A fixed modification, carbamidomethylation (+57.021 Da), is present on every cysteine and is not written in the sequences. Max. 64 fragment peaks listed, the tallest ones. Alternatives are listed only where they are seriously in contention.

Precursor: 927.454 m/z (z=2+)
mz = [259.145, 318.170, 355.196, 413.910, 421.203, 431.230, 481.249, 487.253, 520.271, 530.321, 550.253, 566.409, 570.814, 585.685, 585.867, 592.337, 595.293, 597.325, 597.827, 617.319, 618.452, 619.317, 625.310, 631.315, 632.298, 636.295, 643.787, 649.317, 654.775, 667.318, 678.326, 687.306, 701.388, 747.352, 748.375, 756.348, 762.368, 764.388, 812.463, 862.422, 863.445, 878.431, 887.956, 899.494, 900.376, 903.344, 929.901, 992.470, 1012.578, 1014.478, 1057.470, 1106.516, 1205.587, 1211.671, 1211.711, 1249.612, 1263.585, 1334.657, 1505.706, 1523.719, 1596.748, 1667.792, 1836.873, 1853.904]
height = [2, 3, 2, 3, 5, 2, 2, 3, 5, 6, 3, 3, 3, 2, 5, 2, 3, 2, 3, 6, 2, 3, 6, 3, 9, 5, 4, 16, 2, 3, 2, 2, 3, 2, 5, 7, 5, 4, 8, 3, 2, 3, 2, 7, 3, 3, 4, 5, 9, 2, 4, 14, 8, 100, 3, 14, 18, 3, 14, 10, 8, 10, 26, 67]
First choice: SVAYVEVNNNSM(+15.99)LNVGK
ID confidence: 99%
Molecular formula: C78H128N22O28S | Matched intensity: 19% | Bonds covered: 10 of 16 | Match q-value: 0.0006 | Order not shown by the fragments: S1-V2, S11-M12, L13-K17
Fragment annotation: {"b(4)": 421.203, "b(5)": 520.271, "y(5)": 530.321, "b(6)": 649.317, "y(7)-NH3": 747.352, "b(7)": 748.375, "y(7)": 764.388, "b(8)": 862.422, "y(8)": 878.431, "y(9)": 992.470, "y(10)": 1106.516, "y(11)": 1205.587, "y(14)": 1596.748, "y(15)": 1667.792}

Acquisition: Enzymatic digestion was performed using trypsin. Spectra were acquired by CID fragmentation; the instrument was timsTOF Pro.